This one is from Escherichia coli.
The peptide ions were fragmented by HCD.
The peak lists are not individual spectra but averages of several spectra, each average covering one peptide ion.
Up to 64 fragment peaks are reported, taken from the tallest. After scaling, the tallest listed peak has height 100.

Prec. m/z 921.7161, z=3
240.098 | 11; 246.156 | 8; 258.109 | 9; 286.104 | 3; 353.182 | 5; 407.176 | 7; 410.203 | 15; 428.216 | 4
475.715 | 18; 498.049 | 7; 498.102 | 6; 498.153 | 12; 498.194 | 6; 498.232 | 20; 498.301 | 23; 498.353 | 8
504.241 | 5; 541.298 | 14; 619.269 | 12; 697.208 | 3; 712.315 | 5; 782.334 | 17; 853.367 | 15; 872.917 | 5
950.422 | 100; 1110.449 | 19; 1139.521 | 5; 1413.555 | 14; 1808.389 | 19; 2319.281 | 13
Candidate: EQLGLPS[+79.9663]SDTEISDTC[+57.0215]PAYDEEAR
Reliability: 0.40
Also possible: EQLGLPSS[+79.9663]DTEISDTC[+57.0215]PAYDEEAR [0.35]; EQLGLPSSDT[+79.9663]EISDTC[+57.0215]PAYDEEAR [0.20]
Protein match: PEP-dependent dihydroxyacetone kinase, phosphoryl donor subunit DhaM (dhaM, P37349)
Assignments for the leading candidate: 246.156 -> y2, 504.241 -> y4, 619.269 -> y5, 782.334 -> y6, 853.367 -> y7, 950.422 -> y8, 475.715 -> y8^2, 1110.449 -> y9, 1413.555 -> y12, 258.109 -> b2, 428.216 -> b4, 541.298 -> b5, 240.098 -> b2-H2O, 353.182 -> b3-H2O, 410.203 -> b4-H2O, 1139.521 -> b11-H3PO4, 697.208 -> internal PS[+79.9663]SDTE